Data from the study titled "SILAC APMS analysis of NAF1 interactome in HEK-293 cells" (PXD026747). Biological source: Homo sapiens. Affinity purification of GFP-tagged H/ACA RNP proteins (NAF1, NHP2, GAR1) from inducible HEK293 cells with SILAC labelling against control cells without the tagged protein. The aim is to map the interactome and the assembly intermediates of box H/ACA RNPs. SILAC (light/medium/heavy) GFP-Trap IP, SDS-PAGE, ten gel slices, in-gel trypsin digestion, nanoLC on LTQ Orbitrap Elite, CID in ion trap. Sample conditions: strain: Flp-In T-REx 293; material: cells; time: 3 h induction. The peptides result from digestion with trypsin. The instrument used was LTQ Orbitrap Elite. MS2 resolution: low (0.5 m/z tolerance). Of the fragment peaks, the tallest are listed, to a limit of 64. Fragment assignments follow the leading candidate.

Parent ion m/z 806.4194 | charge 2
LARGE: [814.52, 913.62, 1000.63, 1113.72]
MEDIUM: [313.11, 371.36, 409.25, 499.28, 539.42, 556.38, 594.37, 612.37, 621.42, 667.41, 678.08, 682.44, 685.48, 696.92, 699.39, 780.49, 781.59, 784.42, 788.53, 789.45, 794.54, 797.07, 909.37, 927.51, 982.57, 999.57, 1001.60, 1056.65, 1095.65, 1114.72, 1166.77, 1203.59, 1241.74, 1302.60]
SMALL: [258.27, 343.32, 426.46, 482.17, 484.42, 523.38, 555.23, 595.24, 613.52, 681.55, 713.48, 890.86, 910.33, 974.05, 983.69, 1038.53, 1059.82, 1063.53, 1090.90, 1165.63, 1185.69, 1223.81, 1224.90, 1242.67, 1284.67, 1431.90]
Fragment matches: [(409.25, "y3 +VER(+6)"), (556.38, "y4 +F"), (685.48, "y5 +E"), (814.52, "y6 +E"), (913.62, "y7 +V"), (1000.63, "y8 +S"), (1113.72, "y9 +L"), (1241.74, "y10 +Q"), (621.42, "y10^2"), (678.08, "y11^2 +L"), (713.48, "y12^2 +A"), (258.27, "b3 +ADA"), (371.36, "b4 +L"), (499.28, "b5 +Q"), (612.37, "b6 +L"), (699.39, "b7 +S"), (927.51, "b9 +VE"), (1056.65, "b10 +E"), (1203.59, "b11 +F"), (1302.60, "b12 +V"), (1431.90, "b13 +E"), (539.42, "y4-NH3"), (667.41, "y5-H2O"), (982.57, "y8-H2O"), (1095.65, "y9-H2O"), (1223.81, "y10-H2O"), (482.17, "b5-NH3"), (594.37, "b6-H2O"), (681.55, "b7-H2O"), (682.44, "b7-NH3"), (780.49, "b8-H2O"), (1038.53, "b10-H2O"), (1185.69, "b11-H2O"), (1284.67, "b12-H2O"), (343.32, "a4"), (595.24, "b6-H2O 13C"), (613.52, "b6 13C"), (983.69, "y8-H2O 13C"), (1001.60, "y8 13C"), (1114.72, "y9 13C"), (1224.90, "y10-H2O 13C"), (1242.67, "y10 13C")]
Candidate sequences:
1) ADALQLSVEEFVER(+6) [secure, 99%]
Modified residues: a heavy SILAC label on R14 | Precursor mass error: -0.3 ppm | Explained intensity: 79% | Bond coverage: 12 of 13 | Organism: Homo sapiens | Residues whose order the peaks leave open: A1-D2